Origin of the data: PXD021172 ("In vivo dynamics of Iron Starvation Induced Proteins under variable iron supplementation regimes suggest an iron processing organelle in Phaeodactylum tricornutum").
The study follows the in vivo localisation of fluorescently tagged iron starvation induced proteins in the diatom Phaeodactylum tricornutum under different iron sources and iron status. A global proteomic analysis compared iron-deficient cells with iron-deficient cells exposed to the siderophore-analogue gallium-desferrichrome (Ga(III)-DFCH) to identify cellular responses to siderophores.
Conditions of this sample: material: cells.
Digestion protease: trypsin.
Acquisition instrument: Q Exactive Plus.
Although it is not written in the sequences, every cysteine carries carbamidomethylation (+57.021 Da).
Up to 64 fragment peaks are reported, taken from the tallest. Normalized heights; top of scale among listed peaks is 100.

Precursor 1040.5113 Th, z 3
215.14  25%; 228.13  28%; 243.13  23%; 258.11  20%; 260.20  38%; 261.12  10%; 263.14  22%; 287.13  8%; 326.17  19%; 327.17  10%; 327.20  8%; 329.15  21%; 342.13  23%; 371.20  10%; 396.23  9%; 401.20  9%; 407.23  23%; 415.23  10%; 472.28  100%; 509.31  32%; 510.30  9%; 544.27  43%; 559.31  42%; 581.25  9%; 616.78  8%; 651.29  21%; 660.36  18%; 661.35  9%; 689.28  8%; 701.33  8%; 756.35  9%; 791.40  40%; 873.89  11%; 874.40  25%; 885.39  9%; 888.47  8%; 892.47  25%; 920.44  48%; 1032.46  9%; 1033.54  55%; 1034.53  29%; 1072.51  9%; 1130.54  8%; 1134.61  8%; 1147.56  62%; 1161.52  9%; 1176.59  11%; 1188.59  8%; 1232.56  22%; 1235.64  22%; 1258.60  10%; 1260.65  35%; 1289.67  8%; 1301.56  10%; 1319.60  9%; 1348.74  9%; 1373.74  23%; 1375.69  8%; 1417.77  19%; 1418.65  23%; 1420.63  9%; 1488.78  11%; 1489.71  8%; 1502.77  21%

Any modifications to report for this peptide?
Nope.

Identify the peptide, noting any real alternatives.
KSAGAEPDEFEASVAQELLNLEMTSPDLK (high, 99%)

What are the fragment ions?
215.14 = int(EL-CO); 228.13 = int(LN); 243.13 = int(EL); 258.11 = int(QE); 260.20 = y2; 287.13 = int(SAGA); 326.17 = int(PDL); 327.17 = b4-NH3; 329.15 = int(AQE); 342.13 = int(EPD); 415.23 = b5; 472.28 = y4; 544.27 = b6; 559.31 = y5; 581.25 = b11^2+; 616.78 = b12^2+; 651.29 = b13-H2O^2+; 660.36 = y6; 689.28 = int(PDEFEA); 756.35 = b8; 791.40 = y7; 873.89 = b17^2+; 885.39 = b9; 892.47 = y16-NH3^2+; 920.44 = y8; 1032.46 = b10; 1033.54 = y9; 1130.54 = y10-NH3; 1147.56 = y10; 1161.52 = b11; 1232.56 = b12; 1260.65 = y11; 1301.56 = b13-H2O; 1319.60 = b13; 1373.74 = y12; 1418.65 = b14; 1489.71 = b15; 1502.77 = y13